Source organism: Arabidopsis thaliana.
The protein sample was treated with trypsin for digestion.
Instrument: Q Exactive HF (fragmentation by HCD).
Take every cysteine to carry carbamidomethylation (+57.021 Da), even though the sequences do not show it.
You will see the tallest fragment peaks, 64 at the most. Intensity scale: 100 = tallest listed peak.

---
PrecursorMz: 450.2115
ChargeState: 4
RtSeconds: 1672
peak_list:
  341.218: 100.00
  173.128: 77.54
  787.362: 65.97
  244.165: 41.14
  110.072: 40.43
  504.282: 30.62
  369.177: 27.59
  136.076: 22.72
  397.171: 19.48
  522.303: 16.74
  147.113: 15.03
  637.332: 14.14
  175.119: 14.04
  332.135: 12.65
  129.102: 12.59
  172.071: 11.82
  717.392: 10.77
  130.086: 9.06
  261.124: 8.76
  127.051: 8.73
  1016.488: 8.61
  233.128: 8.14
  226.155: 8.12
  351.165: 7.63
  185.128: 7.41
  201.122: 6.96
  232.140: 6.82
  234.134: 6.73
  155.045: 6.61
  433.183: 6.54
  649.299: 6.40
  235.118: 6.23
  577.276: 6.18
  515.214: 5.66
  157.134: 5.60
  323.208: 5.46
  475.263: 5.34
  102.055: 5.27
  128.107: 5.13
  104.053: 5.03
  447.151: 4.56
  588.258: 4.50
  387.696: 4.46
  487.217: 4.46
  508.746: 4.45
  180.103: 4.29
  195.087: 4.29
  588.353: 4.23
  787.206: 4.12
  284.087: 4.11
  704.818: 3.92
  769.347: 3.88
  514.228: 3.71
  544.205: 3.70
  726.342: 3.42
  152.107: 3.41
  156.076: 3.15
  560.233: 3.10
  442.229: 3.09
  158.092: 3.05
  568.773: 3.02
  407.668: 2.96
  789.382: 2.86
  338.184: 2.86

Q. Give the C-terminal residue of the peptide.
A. Arginine (R).

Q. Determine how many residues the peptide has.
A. Its length is 17 residues.

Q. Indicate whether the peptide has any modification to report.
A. No.

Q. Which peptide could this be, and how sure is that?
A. SLGNESGHGANHDALYR (firm, 99%)

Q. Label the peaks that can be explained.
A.
  102.055 E immonium
  110.072 H immonium
  136.076 Y immonium
  158.092 y1-NH3
  173.128 a2
  175.119 y1
  201.122 b2
  338.184 y2
  387.696 y6²⁺
  508.746 y9²⁺
  514.228 y14³⁺
  522.303 y4
  568.773 y10-NH3²⁺
  577.276 y10²⁺
  588.258 b6
  637.332 y5
  649.299 y12²⁺
  704.818 y13-H2O²⁺
  1016.488 y9